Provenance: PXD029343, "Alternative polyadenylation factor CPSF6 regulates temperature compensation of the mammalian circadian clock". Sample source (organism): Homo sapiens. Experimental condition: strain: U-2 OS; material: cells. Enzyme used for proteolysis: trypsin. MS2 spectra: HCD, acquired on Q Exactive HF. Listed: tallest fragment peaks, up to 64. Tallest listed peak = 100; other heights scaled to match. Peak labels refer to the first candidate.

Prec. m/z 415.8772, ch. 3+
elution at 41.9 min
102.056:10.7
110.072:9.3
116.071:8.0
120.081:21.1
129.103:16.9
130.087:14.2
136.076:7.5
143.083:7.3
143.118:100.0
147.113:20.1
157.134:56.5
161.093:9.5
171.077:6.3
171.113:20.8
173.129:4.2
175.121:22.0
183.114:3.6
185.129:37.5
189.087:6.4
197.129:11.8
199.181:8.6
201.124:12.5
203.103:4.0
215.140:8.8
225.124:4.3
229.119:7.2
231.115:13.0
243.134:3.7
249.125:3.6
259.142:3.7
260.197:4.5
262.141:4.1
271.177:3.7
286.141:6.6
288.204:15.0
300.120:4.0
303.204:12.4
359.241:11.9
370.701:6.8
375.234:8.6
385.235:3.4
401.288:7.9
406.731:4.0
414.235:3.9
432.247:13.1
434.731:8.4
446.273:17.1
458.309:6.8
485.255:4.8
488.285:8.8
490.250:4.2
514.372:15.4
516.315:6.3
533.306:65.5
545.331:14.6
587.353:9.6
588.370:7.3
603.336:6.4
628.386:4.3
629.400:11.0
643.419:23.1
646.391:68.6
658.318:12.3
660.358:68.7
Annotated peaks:
a1	102.06
imm(H)	110.07
imm(F)	120.08
y1-H2O	129.10
y1-NH3	130.09
y1	147.11
a2	249.13
y2	262.14
y6++	370.70
y8++	434.73
y9++	485.26
y4	490.25
y5	603.34
Candidate: EFTGAHIDIDK [90%]
Monoisotopic mass: 1244.6037 Da; Explained intensity: 14%; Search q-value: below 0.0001; Taxon: Homo sapiens; Precursor neutral mass: 1244.610 Da; Order taken from the database: E1-F2, G4-A5, D8-I9